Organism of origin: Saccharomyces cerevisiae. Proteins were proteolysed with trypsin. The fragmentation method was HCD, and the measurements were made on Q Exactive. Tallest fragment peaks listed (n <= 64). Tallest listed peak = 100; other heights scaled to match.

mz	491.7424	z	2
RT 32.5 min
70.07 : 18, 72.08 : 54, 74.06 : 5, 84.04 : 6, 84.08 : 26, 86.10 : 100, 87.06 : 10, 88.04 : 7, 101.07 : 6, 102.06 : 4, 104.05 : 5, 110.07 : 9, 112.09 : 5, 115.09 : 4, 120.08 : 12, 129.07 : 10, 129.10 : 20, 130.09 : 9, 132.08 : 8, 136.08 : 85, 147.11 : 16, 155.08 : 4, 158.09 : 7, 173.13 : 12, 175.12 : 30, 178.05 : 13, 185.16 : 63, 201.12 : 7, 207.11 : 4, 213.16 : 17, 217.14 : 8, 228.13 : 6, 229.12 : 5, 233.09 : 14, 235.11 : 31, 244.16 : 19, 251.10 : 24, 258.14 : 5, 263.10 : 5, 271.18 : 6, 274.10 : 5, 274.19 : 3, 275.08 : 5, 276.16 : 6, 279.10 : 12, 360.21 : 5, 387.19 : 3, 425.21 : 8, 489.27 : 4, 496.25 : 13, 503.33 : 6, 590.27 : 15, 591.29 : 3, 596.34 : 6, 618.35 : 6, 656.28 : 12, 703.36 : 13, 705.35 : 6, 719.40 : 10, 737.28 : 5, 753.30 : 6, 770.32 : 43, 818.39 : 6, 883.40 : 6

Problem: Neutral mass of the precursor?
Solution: Applying (m/z − 1.00728) × 2 yields 981.470 Da.

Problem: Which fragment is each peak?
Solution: y1 +R (175.12), y3 +SY (425.21), y4 +A (496.25), y5 +C[+57.0215] (656.28), y6 +N (770.32), y7 +L (883.40), b2 +VL (213.16), y1-NH3 (158.09), y6-NH3 (753.30), a2 (185.16), LN internal (228.13), SY-H2O internal (233.09), SY internal (251.10), NC[+57.0215] internal (275.08), immonium V (72.08), immonium L/I (86.10), immonium N (87.06), immonium R-NH3 (112.09), immonium Y (136.08)

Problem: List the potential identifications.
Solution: VLNC[+57.0215]ASYR
Chance of being right: 99%

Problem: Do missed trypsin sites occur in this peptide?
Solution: Zero.

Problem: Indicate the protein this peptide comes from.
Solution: SED5-binding protein 2 (SFB2, P53953), residues 857 to 864.